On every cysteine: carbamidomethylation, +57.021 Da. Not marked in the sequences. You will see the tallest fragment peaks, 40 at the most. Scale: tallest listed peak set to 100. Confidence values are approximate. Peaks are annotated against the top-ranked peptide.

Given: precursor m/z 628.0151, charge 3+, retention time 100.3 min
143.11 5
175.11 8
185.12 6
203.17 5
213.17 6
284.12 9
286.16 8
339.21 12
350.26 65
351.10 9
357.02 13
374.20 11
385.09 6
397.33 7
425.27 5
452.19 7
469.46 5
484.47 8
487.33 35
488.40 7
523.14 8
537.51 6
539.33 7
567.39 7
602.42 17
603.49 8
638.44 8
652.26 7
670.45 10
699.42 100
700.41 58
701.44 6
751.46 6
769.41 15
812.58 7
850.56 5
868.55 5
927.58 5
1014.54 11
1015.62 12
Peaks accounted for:
175.11	y1
374.20	y3
487.33	y4
602.42	y5
699.42	y6
350.26	y6(2+)
812.58	y7
927.58	y8
1014.54	y9
143.11	b2
670.45	b7
769.41	b8
868.55	b9
286.16	y2-17
339.21	b4-18
751.46	b8-18
850.56	b9-18
488.40	y4 iso1
603.49	y5 iso1
700.41	y6 iso1
Putative peptide: AALTLAEVVSDIPDIAQR
Confidence in the match: 0.99
Elemental formula: C82H140N22O28
Theoretical neutral mass: 1881.0207 Da
Error: +1.4 ppm
Intensity explained: 73%
Bonds covered: 11 of 17
Protein: Ubiquinone biosynthesis protein, putative 2-polyprenylphenol 6-hydroxylase (ubiB, A0A2N9ALX5)
Measured neutral mass: 1881.023 Da
Order not shown by the fragments: L3-E7, A16-Q17

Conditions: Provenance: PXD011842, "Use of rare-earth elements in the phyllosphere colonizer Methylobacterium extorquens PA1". The sample was sourced from Methylorubrum extorquens PA1. Experimental condition: strain: PA1; material: bacterial cells. Cleavage enzyme: trypsin. Instrument: Orbitrap Fusion; fragmentation: HCD. Low-resolution MS/MS; allow 0.5 m/z on fragment masses.